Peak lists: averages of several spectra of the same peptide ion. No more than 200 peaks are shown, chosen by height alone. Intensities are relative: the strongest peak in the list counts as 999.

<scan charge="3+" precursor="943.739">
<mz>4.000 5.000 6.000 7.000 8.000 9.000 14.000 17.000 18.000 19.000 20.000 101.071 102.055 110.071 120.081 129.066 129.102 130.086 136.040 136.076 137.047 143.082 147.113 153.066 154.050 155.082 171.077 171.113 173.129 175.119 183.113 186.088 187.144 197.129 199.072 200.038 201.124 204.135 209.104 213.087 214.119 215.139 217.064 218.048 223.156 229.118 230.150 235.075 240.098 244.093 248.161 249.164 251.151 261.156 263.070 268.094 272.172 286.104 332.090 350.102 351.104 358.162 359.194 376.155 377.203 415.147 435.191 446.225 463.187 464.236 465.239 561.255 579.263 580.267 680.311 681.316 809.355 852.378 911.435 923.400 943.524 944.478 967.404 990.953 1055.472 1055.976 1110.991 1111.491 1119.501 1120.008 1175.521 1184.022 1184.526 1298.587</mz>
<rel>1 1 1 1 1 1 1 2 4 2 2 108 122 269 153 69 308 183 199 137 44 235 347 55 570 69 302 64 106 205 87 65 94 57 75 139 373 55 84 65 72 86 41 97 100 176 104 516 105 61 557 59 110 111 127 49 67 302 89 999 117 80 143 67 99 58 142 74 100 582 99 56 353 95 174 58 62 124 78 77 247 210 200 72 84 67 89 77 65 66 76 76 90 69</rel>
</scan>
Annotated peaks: 147.11 y1 +K, 248.16 y2 +T, 377.20 y3 +E, 464.24 y4 +S, 579.26 y5 +N(+0.98), 680.31 y6 +T, 809.36 y7 +E, 923.40 y8 +N, 990.95 y16^2+, 1055.47 y17^2+ +E, 1119.50 y18^2+ +Q, 1184.02 y19^2+ +E, 235.08 b2 +SM(+15.99), 350.10 b3 +D, 463.19 b4 +L, 129.10 y1-18, 130.09 y1-17, 230.15 y2-18, 359.19 y3-18, 446.23 y4-18, 561.26 y5-18, 1110.99 y18-17^2+, 171.08 b2-64, 217.06 b2-18, 286.10 b3-64, 332.09 b3-18, 435.19 a4, 201.12 DL-28 internal, 229.12 DL internal, 244.09 NE internal, 263.07 M(+15.99)D internal, 358.16 DLE internal, 376.16 M(+15.99)DL internal, 101.07 imm. Q, 102.06 imm. E, 249.16 y2 iso1, 351.10 b3 iso1, 465.24 y4 iso1, 580.27 y5 iso1, 681.32 y6 iso1, 1055.98 y17^2+ iso1, 1111.49 y18-17^2+ iso1, 1120.01 y18^2+ iso1, 1184.53 y19^2+ iso1
Sequence: SM(+15.99)DLEQEC(+57.02)EQLREELNETN(+0.98)SETK (99%)
Calculated monoisotopic mass: 2828.1964 Da
Matched intensity: 62%
Bonds covered: 14 of 22
Protein match: DNA-directed RNA polymerase subunit beta' (rpoC, P0A8T7)
Residues: 191-213
Order not fixed by the main ion series: S1-M2, C8-L15

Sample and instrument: Taxonomy: Escherichia coli. Ions fragmented via HCD.